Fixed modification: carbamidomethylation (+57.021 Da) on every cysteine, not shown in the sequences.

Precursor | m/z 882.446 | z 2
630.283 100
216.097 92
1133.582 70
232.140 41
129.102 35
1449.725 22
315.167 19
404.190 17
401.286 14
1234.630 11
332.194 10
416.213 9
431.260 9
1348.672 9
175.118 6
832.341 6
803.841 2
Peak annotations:
129.102: y1-H2O
216.097: b2
315.167: b3
332.194: y3
416.213: b4
431.260: y4
1133.582: y10
1234.630: y11
1348.672: y12
1449.725: y13
Suggested sequence: SQVTNTPYEALEVGQK (0.90)
Calculated monoisotopic mass: 1762.8737 Da; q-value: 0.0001; Protein's organism: Pseudomonas putida; Precursor neutral mass: 1762.877 Da; Residues the ladder does not order: S1-Q2, P7-E12, G14-K16

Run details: The sample was obtained from Pseudomonas putida KT2440. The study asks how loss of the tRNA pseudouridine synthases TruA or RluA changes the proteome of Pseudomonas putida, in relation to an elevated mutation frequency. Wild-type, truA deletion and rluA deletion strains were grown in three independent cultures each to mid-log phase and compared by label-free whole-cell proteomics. Sample conditions: strain: PaW85 (KT2440 isogenic); material: whole cells; genotype: rluA deletion; medium: M9 glucose + casamino acids; time: mid-log phase. Digestion of the proteins employed trypsin. Spectrometer: LTQ Orbitrap XL.